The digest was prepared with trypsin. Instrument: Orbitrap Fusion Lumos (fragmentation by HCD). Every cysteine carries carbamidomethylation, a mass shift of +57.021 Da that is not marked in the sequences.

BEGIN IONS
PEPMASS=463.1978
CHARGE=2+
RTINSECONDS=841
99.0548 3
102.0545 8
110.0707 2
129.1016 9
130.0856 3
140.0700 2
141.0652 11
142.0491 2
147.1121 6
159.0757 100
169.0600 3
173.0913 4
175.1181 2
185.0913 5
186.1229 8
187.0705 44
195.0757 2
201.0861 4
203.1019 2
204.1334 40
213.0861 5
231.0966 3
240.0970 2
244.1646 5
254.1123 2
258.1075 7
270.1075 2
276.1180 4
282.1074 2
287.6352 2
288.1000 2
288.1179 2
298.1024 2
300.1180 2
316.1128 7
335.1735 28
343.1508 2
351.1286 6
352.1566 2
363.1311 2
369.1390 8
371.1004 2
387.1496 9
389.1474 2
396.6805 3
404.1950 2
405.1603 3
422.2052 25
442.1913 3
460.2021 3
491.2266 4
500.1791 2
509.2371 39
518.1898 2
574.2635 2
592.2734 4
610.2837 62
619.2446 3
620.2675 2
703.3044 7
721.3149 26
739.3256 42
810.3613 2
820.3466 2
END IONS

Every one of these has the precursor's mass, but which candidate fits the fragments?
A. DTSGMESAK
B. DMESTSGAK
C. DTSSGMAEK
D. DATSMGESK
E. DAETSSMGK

DAETSSMGK, choice E. Matching the b and y ions to the spectrum gives 2 for A, 2 for B, 2 for C, 5 for D and 10 for E.

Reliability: very high
Peak assignments:
| m/z | ion |
|---|---|
| 147.1121 | y1 |
| 204.1334 | y2 |
| 335.1735 | y3 |
| 422.2052 | y4 |
| 509.2371 | y5 |
| 610.2837 | y6 |
| 739.3256 | y7 |
| 810.3613 | y8 |
| 187.0705 | b2 |
| 316.1128 | b3 |
| 129.1016 | y1-H2O |
| 130.0856 | y1-NH3 |
| 186.1229 | y2-H2O |
| 404.1950 | y4-H2O |
| 491.2266 | y5-H2O |
| 592.2734 | y6-H2O |
| 721.3149 | y7-H2O |
| 396.6805 | y8-H2O^2 |
| 169.0600 | b2-H2O |
| 298.1024 | b3-H2O |
| 159.0757 | a2 |
| 288.1179 | a3 |
| 173.0913 | int AE-CO |
| 201.0861 | int AE |
| 203.1019 | int ET-CO |
| 213.0861 | int ET-H2O |
| 231.0966 | int ET |
| 258.1075 | int TSS-H2O |
| 276.1180 | int TSS |
| 363.1311 | int SSMG |
| 405.1603 | int ETSS |
| 102.0545 | immonium E |